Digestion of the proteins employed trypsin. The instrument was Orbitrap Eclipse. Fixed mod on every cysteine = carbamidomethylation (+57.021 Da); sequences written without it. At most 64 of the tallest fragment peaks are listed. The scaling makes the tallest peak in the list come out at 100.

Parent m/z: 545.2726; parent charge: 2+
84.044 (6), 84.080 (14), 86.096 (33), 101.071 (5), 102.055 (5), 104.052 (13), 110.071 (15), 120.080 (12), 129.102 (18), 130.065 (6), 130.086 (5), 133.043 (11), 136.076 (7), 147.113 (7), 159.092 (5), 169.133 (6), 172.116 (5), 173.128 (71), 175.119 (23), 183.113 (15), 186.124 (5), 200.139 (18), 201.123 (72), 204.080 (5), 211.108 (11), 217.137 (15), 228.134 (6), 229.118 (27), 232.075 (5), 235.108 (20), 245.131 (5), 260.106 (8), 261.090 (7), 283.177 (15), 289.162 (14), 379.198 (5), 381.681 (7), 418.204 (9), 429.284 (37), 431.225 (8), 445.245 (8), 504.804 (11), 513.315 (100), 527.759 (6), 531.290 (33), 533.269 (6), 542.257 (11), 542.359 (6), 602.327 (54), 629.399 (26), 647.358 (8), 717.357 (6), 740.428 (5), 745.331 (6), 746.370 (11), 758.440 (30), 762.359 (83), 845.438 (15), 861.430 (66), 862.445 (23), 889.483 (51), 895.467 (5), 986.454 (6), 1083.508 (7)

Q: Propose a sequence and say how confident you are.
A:
* EVVCALENR | 0.99

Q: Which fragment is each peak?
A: 175.119 y1, 289.162 y2, 418.204 y3, 531.290 y4, 602.327 y5, 762.359 y6, 381.681 y6 2+, 861.430 y7, 229.118 b2, 745.331 y6-NH3, 211.108 b2-H2O, 102.055 a1, 201.123 a2, 84.044 E-H2O immonium, 86.096 L/I immonium, 133.043 C(cam) immonium

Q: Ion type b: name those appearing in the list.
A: b2.

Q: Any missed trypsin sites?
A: No missed sites.